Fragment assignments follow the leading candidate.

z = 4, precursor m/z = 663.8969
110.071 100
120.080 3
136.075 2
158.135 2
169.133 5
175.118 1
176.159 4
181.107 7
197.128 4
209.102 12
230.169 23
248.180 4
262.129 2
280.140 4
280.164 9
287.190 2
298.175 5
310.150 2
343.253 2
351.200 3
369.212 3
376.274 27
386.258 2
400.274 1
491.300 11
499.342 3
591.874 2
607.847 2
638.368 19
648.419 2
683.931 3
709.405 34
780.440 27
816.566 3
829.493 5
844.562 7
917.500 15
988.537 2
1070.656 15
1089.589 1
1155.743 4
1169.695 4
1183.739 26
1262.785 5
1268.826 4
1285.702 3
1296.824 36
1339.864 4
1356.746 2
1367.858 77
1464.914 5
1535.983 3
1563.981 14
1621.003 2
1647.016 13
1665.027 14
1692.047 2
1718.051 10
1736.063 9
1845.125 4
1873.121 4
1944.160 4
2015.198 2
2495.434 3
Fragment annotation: 110.07 imm. H | 120.08 imm. F | 169.13 internal PV-CO | 181.11 internal AH-CO | 197.13 internal PV | 209.10 internal AH | 230.17 tag ion | 280.14 internal AHA | 280.16 internal PVT-H2O | 287.19 b1 | 298.18 internal PVT | 310.15 internal TAH | 369.21 internal APVT | 376.27 y1 | 400.27 b2 | 491.30 y2 | 638.37 y3 | 709.41 y4 | 780.44 y5 | 816.57 a4 | 844.56 b4 | 917.50 y6 | 988.54 y7 | 1070.66 b6 | 1089.59 y8 | 1155.74 a7 | 1183.74 b7 | 1268.83 a8 | 1285.70 y10 | 1296.82 b8 | 1339.86 a9 | 1356.75 y11 | 1367.86 b9 | 1464.91 b10 | 1535.98 a11 | 1563.98 b11 | 1647.02 b12-H2O | 1665.03 b12 | 1718.05 b13-H2O | 1736.06 b13 | 1845.13 a14 | 1873.12 b14 | 1944.16 b15 | 2015.20 b16
Proposed peptide: [TMT6plex]-GISK[TMT6plex]PEIIAPVTAHAAFDK[TMT6plex], very strong
Modified residues: a TMT 6/10/11-plex tag on the N-terminus, a TMT 6/10/11-plex tag on K4 and a TMT 6/10/11-plex tag on K19; Elemental formula: C114[13C]12H205N26[15N]3O32; Calculated monoisotopic mass: 2651.5619 Da; Error: -1.3 ppm; From protein: sphinganine-1-phosphate aldolase (NEMVEDRAFT_v1g159899, A7RKY4); Residues the ladder does not order: S3-K4, P5-E6

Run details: In terms of species, the sample is from Nematostella vectensis. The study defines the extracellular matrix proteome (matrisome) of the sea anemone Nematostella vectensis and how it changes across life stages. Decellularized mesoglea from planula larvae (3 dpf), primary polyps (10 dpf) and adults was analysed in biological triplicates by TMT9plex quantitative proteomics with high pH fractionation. Experimental condition: material: decellularized mesoglea (extracellular matrix). The peptides come from proteins digested with trypsin. Acquired on Q Exactive.